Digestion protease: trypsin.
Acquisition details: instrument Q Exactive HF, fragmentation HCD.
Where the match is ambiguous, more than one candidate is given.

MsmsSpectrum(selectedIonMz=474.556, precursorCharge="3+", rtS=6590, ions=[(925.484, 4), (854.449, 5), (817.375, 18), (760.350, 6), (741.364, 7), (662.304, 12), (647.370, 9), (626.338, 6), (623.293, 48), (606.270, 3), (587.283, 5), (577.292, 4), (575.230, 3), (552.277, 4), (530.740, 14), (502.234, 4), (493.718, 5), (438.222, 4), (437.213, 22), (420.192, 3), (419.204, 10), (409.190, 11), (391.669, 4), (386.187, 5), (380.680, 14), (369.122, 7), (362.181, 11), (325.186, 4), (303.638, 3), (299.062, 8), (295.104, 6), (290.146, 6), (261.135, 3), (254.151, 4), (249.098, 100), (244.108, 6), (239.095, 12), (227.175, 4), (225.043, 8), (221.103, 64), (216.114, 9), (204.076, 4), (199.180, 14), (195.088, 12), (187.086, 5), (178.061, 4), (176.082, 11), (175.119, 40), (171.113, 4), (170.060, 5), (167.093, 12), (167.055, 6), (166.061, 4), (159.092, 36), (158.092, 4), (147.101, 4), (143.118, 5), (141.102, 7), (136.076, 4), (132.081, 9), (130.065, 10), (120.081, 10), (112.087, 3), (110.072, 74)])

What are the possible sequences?
(-17.03)-QHLGWGHWFDR 99%

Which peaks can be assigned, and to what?
249.098 (b2), 110.072 (imm. H), 221.103 (a2), 623.293 (y4), 175.119 (y1), 159.092 (imm. W), 437.213 (y3), 817.375 (y6), 530.740 (y8(2+)), 380.680 (y5(2+)), 195.088 (GH internal), 662.304 (b6), 167.093 (GH-CO internal), 362.181 (b3), 409.190 (y6(2+)), 419.204 (b4), 120.081 (imm. F), 216.114 (GW-CO internal), 760.350 (y5), 244.108 (GW internal), 290.146 (y2), 587.283 (y9(2+)), 143.118 (LG-CO internal), 493.718 (y7-NH3(2+)), 502.234 (y7(2+)), 171.113 (LG internal), 391.669 (b7-NH3(2+)), 158.092 (y1-NH3), 303.638 (y4-NH3(2+)), 420.192 (y3-NH3), 606.270 (y4-NH3), 112.087 (imm. R-NH3)

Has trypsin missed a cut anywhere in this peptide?
None.